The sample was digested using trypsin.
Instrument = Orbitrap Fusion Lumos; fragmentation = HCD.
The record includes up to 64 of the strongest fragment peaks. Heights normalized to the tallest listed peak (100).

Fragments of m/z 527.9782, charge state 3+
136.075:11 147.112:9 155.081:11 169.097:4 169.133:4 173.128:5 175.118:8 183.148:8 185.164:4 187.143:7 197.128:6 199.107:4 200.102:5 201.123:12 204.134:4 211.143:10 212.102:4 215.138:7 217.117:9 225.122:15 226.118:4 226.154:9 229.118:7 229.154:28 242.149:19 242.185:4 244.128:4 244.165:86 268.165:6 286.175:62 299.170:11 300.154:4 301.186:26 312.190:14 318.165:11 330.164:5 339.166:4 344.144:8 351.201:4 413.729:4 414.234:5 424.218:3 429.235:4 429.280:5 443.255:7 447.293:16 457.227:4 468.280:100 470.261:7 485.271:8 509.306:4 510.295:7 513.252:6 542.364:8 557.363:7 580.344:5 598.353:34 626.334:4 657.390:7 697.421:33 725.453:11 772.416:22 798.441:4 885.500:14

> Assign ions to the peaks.
mz,ion
147.11,y1 +K
204.13,y2 +G
301.19,y3 +P
429.28,y4 +K
542.36,y5 +L
657.39,y6 +D
772.42,y7 +D
885.50,y8 +L
443.26,y8++
226.15,b2 +KP
485.27,b5 +TGT
598.35,b6 +L
697.42,b7 +V
580.34,b6-H2O
344.14,internal LDD
457.23,internal LDDL
470.26,internal PTGTL

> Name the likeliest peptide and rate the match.
KPTGTLVLDDLKPGK
Certainty: high, 99%